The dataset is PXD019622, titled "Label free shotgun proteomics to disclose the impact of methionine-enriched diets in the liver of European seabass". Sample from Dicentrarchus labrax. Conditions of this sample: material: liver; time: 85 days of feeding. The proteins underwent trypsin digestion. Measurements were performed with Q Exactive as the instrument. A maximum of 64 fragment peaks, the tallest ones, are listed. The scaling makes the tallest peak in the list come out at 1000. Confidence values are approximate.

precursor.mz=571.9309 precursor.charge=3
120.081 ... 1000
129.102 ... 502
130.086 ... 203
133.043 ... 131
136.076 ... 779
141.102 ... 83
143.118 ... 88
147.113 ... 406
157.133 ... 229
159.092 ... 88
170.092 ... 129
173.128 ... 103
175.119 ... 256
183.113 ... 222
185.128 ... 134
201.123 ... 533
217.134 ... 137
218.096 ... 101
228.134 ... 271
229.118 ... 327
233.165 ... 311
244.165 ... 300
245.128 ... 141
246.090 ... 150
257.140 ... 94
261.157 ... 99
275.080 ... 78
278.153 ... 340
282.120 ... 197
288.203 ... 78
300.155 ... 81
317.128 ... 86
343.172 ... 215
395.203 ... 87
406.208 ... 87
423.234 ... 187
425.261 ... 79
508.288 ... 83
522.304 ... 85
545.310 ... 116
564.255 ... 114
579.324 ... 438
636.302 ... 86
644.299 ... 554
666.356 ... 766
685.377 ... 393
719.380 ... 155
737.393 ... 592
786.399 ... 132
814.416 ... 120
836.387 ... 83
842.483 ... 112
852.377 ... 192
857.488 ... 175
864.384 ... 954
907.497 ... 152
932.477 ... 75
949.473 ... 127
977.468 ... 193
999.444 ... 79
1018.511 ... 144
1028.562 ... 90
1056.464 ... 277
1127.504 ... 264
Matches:
1. IDINMAGFSEKDDMK (99%)
Mods: none | Matched intensity: 30% | Order taken from the database: I1-D2, I3-M5, S9-E10, K11-D13
Assignments:
120.081 imm(F)
201.123 a2
129.102 y1-H2O
147.113 y1
278.153 y2
229.118 b2
1056.464 y9
1127.504 y10
130.086 y1-NH3
852.377 y7
564.255 y10 2+
636.302 y5
317.128 int(NMA)
999.444 y8